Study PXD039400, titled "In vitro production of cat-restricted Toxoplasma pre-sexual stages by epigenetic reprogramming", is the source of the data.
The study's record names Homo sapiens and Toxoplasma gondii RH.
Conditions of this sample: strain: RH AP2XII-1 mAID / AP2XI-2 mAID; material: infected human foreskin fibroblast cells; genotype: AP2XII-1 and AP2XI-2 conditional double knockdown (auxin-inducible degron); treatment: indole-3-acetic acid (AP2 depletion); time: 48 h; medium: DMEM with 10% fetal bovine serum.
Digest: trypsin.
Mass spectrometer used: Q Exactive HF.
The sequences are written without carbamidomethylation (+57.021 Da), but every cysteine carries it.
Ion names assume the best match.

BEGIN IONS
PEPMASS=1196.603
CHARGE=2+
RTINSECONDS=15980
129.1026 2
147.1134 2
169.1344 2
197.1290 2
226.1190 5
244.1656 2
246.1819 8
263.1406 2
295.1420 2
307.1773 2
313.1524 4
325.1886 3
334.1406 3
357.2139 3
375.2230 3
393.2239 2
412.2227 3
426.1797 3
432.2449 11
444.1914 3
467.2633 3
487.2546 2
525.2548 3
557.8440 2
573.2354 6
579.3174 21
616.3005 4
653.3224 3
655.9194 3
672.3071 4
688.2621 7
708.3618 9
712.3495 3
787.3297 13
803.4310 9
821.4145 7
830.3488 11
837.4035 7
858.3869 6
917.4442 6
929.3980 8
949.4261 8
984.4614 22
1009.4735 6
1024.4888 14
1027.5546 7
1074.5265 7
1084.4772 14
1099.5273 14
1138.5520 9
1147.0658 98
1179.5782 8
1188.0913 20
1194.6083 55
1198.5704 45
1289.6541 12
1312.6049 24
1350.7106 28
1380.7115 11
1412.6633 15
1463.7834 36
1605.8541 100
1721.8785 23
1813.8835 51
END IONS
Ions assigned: 129.1026 -> y1-H2O+; 147.1134 -> y1+; 169.1344 -> a2+; 197.1290 -> b2+; 226.1190 -> internal PQ; 246.1819 -> y2+; 295.1420 -> internal PQS-H2O; 307.1773 -> b3-H2O+; 313.1524 -> internal PQS; 325.1886 -> b3+; 334.1406 -> internal EFG; 357.2139 -> y3-H2O+; 375.2230 -> y3+; 412.2227 -> b4+; 432.2449 -> y4+; 444.1914 -> internal PQSM; 487.2546 -> internal PIFE; 525.2548 -> b5-H2O+; 573.2354 -> internal PQSME; 579.3174 -> y5+; 616.3005 -> internal PIFEE; 672.3071 -> b6+; 688.2621 -> internal PQSMED; 708.3618 -> y6+; 787.3297 -> b7+; 803.4310 -> y14++; 837.4035 -> y7+; 929.3980 -> b9+; 984.4614 -> y8+; 1009.4735 -> b18++; 1024.4888 -> b10-H2O+; 1138.5520 -> y20-NH3++; 1147.0658 -> y20++; 1188.0913 -> parent-NH3++; 1194.6083 -> y10+; 1198.5704 -> b11+; 1350.7106 -> y11+; 1463.7834 -> y12+; 1605.8541 -> y14+; 1813.8835 -> b16+
Sequences that fit:
- VPQSMEDAALRPIFEEFGEVK 0.99
Modifications: none; Formula: C107H166N26O34S; Matched intensity: 76%; From protein: CELF family protein, putative (BN1205_059020, A0A0F7UNU4); Location: 44-64; Observed mass: 2391.191 Da